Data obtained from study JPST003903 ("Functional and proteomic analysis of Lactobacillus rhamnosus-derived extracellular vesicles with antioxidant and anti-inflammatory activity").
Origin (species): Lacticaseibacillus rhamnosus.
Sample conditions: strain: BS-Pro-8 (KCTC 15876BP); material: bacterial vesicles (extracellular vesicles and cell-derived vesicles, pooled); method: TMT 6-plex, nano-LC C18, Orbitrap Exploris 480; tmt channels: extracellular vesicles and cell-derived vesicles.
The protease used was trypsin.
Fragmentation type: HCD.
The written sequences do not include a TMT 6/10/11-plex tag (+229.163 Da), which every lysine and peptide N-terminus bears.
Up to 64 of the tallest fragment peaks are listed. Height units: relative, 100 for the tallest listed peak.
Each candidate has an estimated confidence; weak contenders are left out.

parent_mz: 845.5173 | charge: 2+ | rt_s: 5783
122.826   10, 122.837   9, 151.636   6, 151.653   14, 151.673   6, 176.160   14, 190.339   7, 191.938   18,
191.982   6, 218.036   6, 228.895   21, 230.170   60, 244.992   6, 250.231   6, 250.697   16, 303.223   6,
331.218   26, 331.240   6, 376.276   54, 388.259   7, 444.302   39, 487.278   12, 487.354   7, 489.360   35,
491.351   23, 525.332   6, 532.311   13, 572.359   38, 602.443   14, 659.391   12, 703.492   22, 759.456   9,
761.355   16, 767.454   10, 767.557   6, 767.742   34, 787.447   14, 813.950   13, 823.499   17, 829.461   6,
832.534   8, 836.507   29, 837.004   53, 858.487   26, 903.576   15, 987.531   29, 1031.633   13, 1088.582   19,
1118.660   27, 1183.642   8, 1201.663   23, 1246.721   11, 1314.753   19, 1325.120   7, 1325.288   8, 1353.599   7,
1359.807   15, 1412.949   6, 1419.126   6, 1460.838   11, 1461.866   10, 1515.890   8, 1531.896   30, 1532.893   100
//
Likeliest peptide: TLQSQAETIIK
Estimated confidence: 0.99
Modified residues: only the fixed ones | Molecular formula: C69[13C]8H134N16[15N]2O23 | Precursor error: +7.2 ppm | Neutral mass: 1689.020 Da | Stretches of unproven order: none
Assigned peaks:
230.170  intact tag
303.223  a1
331.218  b1
376.276  y1
444.302  b2
489.360  y2
572.359  b3
602.443  y3
659.391  b4
703.492  y4
759.456  a5
787.447  b5
832.534  y5
836.507  precursor-H2O²⁺
837.004  precursor-NH3²⁺
858.487  b6
903.576  y6
987.531  b7
1031.633  y7
1088.582  b8
1118.660  y8
1183.642  b9-H2O
1201.663  b9
1246.721  y9
1314.753  b10
1359.807  y10